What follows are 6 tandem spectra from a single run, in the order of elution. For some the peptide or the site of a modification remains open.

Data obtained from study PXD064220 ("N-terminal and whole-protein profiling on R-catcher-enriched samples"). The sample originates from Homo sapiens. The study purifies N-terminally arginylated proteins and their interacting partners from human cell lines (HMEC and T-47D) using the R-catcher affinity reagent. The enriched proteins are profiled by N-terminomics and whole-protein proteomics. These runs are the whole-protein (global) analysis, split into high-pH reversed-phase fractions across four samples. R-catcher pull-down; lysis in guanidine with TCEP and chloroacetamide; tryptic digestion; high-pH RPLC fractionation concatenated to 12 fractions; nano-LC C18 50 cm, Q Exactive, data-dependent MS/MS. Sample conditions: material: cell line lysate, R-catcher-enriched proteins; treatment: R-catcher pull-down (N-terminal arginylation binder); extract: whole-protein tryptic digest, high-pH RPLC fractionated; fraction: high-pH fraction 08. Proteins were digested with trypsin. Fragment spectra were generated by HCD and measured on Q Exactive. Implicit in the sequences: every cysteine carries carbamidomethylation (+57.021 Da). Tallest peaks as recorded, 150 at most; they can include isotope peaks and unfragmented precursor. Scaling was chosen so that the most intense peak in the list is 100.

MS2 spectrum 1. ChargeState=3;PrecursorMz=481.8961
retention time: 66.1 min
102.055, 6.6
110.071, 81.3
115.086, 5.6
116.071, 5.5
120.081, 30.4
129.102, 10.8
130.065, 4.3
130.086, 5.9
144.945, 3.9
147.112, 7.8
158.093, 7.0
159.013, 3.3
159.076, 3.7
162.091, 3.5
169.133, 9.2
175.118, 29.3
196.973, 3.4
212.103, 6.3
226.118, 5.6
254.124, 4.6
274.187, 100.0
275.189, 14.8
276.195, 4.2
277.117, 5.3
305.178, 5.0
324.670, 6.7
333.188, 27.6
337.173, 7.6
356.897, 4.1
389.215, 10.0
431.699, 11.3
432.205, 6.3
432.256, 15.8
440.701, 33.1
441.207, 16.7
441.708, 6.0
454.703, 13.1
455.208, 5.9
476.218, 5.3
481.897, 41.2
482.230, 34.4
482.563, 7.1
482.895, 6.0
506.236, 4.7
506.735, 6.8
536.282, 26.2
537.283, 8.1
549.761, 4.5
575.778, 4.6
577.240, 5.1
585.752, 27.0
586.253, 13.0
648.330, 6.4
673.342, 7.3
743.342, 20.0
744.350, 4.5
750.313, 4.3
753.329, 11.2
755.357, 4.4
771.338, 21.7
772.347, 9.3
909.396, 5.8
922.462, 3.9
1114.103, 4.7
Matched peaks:
mz,ion
102.055,Imm-E
110.071,Imm-H
120.081,Imm-F
158.093,y1-NH3
175.118,y1
274.187,y2
275.189,y2 isotope
276.195,y2 2nd isotope
277.117,b2
337.173,y5++
389.215,y3
454.703,b8++
455.208,b8++ isotope
476.218,precursor-NH3+++
481.897,precursor+++
482.230,precursor+++ isotope
482.563,precursor+++ 2nd isotope
482.895,precursor+++ 3rd isotope
506.236,y9++
536.282,y4
537.283,y4 isotope
575.778,y10-NH3++
577.240,b10-NH3++
585.752,b10++
586.253,b10++ isotope
673.342,y5
743.342,y6-NH3
744.350,y6-NH3 isotope
753.329,b7-H2O
771.338,b7
772.347,b7 isotope
Leading candidate: FERPD(-18.01)GSHFDVR [moderate]; or FERPDGS(-18.01)HFDVR [very low]
The site of the modification is ambiguous.

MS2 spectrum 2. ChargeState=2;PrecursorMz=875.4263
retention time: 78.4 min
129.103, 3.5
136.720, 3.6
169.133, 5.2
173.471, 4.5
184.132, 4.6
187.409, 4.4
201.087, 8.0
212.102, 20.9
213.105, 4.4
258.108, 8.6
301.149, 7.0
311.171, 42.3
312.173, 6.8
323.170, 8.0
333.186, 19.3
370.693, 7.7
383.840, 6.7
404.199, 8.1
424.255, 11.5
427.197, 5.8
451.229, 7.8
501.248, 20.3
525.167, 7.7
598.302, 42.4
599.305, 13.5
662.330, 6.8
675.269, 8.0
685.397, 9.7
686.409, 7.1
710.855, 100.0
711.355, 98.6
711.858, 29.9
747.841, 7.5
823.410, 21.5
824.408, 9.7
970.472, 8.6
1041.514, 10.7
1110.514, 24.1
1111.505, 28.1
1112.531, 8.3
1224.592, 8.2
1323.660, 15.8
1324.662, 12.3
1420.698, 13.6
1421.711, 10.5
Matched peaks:
mz,ion
129.103,y1-H2O
201.087,b2
258.108,b3
323.170,int PPQ
404.199,y3
451.229,int PPQQ
501.248,y4
598.302,y5
599.305,y5 isotope
662.330,y12++
710.855,y13++
711.355,y13++ isotope
711.858,y13++ 2nd isotope
970.472,y9
1323.660,y12
1324.662,y12 isotope
1420.698,y13
1421.711,y13 isotope
Leading candidate: AEGAPPQQGPFAPPPCK picked at isotope +1 [very high]
Molecular formula: C78H117N21O23S
Theoretical neutral mass: 1747.8352 Da
Order not shown by the fragments: A1-E2, P6-Q8, G9-A12, P15-K17

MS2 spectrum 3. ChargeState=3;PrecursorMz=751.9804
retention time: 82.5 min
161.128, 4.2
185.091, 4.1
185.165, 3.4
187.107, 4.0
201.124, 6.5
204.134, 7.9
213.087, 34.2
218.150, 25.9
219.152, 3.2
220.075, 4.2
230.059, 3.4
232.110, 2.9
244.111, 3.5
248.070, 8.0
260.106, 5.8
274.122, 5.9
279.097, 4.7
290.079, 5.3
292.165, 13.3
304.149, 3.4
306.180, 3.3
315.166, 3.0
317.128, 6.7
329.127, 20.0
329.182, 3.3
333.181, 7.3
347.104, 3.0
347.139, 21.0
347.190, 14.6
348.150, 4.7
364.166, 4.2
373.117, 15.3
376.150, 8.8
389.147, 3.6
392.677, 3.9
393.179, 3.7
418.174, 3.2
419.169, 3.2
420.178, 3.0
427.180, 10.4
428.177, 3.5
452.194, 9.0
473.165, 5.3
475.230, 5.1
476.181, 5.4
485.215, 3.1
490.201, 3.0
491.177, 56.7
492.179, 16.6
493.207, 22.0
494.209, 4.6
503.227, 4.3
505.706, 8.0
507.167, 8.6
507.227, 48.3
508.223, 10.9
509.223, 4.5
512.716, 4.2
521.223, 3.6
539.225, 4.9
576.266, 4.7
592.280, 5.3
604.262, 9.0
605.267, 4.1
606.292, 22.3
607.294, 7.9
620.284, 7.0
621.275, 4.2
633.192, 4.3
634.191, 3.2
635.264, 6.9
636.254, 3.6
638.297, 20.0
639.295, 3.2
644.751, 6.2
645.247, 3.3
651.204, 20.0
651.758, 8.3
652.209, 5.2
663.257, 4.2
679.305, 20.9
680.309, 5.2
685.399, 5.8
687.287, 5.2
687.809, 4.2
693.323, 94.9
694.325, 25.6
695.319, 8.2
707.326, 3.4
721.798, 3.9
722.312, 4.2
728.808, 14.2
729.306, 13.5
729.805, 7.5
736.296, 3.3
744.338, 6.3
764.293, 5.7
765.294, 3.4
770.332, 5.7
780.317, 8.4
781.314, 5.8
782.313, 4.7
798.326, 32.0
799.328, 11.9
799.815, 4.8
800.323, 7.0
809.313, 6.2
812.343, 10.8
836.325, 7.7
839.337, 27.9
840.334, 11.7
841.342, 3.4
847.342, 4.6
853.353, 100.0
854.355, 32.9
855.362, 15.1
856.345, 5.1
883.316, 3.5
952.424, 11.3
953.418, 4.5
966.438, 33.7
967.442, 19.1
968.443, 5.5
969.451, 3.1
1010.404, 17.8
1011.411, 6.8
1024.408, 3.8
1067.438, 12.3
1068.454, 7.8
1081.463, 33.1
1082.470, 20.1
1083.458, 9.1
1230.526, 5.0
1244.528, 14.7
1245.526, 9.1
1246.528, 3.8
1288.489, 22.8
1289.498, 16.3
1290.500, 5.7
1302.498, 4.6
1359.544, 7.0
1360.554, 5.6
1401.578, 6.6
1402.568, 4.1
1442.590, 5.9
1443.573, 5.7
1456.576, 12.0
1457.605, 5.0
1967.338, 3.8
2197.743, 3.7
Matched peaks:
mz,ion
161.128,y1
185.091,int PD-CO
187.107,int SV
201.124,y2-NH3
213.087,int PD
218.150,y2
219.152,y2 isotope
220.075,int CS-CO
230.059,int CS-H2O
232.110,int VC-CO
248.070,int CS
260.106,int VC
274.122,int LC
279.097,int DY
290.079,int CE
292.165,b2
329.127,int CSV-H2O
329.182,y3-H2O
347.104,int CEG
347.139,int CSV
347.190,y3
373.117,int CPD
376.150,int PDY
389.147,int DLC
418.174,y7-H2O++
427.180,y7++
452.194,b3
475.230,int KCSV
476.181,int DLCS
490.201,y4-NH3
491.177,int PDYD
492.179,int PDYD isotope
505.706,b8++
507.167,int CSVC
507.227,y4
539.225,b4
604.262,int PDYDL
605.267,int PDYDL isotope
606.292,y5
607.294,y5 isotope
620.284,b5-H2O
621.275,b5-NH3
638.297,b5
639.295,b5 isotope
644.751,b10++
645.247,b10++ isotope
693.323,y6
694.325,y6 isotope
728.808,y12++
729.306,y12++ isotope
729.805,y12++ 2nd isotope
764.293,int PDYDLC
765.294,int PDYDLC isotope
770.332,a6
780.317,b6-H2O
781.314,b6-H2O isotope
782.313,b6-H2O 2nd isotope
798.326,b6
799.328,b6 isotope
799.815,y13-H2O++
800.323,y13-H2O++ isotope
836.325,y7-NH3
853.353,y7
854.355,y7 isotope
855.362,y7 2nd isotope
966.438,y8
967.442,y8 isotope
968.443,y8 2nd isotope
969.451,y8 3rd isotope
1010.404,b8
1011.411,b8 isotope
1081.463,y9
1082.470,y9 isotope
1244.528,y10
1245.526,y10 isotope
1246.528,y10 2nd isotope
1288.489,b10
1289.498,b10 isotope
1290.500,b10 2nd isotope
1359.544,y11
1360.554,y11 isotope
1401.578,b11
Leading candidate: YKCSVCPDYDLCSVCEGK(+14.02) [low]; or YKCSVCPDYDLCSVCE(+14.02)GK [low]
The site of the modification is ambiguous.

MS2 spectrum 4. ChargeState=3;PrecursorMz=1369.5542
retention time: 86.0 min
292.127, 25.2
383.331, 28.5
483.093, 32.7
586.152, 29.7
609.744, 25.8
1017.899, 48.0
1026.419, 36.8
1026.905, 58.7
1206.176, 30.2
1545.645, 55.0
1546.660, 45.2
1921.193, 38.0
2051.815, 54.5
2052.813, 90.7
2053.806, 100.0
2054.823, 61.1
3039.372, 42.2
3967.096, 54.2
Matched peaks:
mz,ion
1026.419,b10-H2O
2052.813,b20
2053.806,b20 isotope
2054.823,b20 2nd isotope
Leading candidate: QGIEDAEETATQTCGGTDSTEGLFN(+0.98)MDEDEETEHETK picked at isotope +1 [very low]; or QGIEDAEETATQTCGGTDSTEGLFNMDEDEETEHETK picked at isotope +2 [very low]; or Q(+0.98)GIEDAEETATQTCGGTDSTEGLFNMDEDEETEHETK picked at isotope +1 [very low]; or QGIEDAEETATQ(+0.98)TCGGTDSTEGLFNMDEDEETEHETK picked at isotope +1 [very low]
The extra dalton could be deamidation or an isotope peak.

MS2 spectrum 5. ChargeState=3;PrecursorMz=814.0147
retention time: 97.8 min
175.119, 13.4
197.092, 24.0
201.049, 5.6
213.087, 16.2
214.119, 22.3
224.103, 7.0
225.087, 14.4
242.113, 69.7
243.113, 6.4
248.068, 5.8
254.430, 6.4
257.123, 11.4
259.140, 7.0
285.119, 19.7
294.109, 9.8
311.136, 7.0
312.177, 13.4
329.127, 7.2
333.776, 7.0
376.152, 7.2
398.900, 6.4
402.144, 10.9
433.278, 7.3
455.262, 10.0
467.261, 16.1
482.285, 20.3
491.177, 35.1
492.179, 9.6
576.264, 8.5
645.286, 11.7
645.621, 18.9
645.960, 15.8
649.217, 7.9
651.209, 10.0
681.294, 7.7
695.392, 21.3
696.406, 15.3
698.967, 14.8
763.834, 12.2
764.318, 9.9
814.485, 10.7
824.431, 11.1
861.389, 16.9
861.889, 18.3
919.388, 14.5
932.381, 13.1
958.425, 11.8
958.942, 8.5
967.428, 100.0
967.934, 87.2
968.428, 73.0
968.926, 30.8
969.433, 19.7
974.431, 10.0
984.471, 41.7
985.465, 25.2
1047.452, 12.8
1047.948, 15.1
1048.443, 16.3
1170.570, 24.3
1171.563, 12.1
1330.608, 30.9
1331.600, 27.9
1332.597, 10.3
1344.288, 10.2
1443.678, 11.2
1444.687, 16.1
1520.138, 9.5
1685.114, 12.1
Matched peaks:
mz,ion
175.119,y1
248.068,b2
312.177,y2
329.127,b3-H2O
376.152,int PDY
482.285,y4
491.177,int PDYD
492.179,int PDYD isotope
695.392,y6
824.431,y7
861.389,y14++
861.889,y14++ isotope
958.425,y16-H2O++
967.428,y16++
967.934,y16++ isotope
968.428,y16++ 2nd isotope
968.926,y16++ 3rd isotope
984.471,y8
1047.452,y17++
1047.948,y17++ isotope
1048.443,y17++ 2nd isotope
1170.570,y10
1171.563,y10 isotope
1330.608,y11
1331.600,y11 isotope
1332.597,y11 2nd isotope
1443.678,y12
1444.687,y12 isotope
Leading candidate: CSVCPDYDLCSVCEGK(+27.99)GLHR [high]
Molecular formula: C98H154N30O35S4
Theoretical neutral mass: 2439.0076 Da
Precursor error: +6.0 ppm
Order not shown by the fragments: C1-S2, P5-D6, Y7-D8, S11-V12, G15-K16, G17-L18

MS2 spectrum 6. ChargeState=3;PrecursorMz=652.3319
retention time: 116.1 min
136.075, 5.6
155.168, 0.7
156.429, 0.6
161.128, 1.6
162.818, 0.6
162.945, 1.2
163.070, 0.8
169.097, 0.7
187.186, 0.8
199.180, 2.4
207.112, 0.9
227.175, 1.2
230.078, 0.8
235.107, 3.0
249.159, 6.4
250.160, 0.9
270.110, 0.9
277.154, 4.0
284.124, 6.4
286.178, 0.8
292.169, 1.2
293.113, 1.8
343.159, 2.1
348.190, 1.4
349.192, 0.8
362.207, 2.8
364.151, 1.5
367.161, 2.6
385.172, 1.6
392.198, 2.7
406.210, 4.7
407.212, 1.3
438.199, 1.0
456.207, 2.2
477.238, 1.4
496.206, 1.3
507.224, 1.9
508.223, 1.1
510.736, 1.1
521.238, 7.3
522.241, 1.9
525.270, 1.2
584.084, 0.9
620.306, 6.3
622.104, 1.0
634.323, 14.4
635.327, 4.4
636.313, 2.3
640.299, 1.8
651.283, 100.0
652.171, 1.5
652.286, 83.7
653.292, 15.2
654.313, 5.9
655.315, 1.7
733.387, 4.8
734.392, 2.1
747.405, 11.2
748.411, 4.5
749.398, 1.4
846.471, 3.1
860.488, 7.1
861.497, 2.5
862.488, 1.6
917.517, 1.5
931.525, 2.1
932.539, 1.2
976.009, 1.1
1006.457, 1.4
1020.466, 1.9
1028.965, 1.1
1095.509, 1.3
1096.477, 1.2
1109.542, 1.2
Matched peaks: no ion series assigned
Leading candidate: unknown